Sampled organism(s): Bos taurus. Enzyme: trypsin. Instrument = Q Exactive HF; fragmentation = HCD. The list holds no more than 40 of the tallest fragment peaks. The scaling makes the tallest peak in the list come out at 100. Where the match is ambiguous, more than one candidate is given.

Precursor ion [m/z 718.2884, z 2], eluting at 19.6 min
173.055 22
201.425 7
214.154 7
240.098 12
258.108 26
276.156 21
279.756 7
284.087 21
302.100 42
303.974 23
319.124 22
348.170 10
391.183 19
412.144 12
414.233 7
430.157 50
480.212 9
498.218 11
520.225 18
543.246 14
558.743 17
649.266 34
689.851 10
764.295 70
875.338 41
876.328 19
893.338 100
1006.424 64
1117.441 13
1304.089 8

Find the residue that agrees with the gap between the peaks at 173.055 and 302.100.
A residue mass of 129.043, that of glutamate (E), matches the observed gap of 129.045.

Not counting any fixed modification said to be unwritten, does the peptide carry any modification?
Yes, namely deamidation on N7.

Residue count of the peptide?
The peptide is 12 residues long.

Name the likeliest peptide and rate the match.
DGEQIEN[+0.9840]EEDEK, secure, 99%

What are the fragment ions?
173.055 b2, 240.098 internal EQ-H2O, 258.108 internal EQ, 276.156 y2, 284.087 b3-H2O, 302.100 b3, 391.183 y3, 412.144 b4-H2O, 430.157 b4, 520.225 y4, 543.246 b5, 558.743 y9-H2O(2+), 649.266 y5, 764.295 y6, 875.338 y7-H2O, 893.338 y7, 1006.424 y8, 1117.441 y9-NH3